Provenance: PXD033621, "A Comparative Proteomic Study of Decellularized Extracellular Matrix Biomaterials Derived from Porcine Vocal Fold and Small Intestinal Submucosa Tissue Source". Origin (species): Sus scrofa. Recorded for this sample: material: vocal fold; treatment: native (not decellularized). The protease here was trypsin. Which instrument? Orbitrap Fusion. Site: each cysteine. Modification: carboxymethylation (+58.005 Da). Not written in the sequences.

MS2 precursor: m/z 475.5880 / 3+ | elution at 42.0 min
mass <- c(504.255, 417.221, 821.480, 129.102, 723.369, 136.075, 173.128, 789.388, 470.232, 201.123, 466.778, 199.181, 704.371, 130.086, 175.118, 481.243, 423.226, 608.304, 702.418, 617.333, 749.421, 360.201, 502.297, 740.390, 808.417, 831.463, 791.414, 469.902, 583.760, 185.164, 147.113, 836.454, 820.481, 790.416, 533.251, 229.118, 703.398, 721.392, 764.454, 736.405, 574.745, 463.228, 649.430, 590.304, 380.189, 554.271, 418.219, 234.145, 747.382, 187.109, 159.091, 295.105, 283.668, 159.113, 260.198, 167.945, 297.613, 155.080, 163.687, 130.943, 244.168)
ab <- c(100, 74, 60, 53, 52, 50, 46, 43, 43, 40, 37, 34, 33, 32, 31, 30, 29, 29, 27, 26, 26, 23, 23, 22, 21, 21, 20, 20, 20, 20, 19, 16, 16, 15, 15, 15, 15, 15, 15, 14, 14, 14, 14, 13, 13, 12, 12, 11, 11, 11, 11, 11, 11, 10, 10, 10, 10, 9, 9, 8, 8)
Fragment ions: {"175.118": "y1 +R", "360.201": "y4 +GAG", "417.221": "y5 +G", "504.255": "y6 +S", "617.333": "y7 +L", "704.371": "y8 +S", "608.304": "b6", "721.392": "b7 +I", "808.417": "b8 +S", "590.304": "b6-H2O", "790.416": "b8-H2O"}
Best candidate: KSAFSSISLSGGAGR, confident, 99%
Modifications: none; Molecular formula: C60H101N19O21; Mass error: +0.2 ppm; Explained intensity: 26%; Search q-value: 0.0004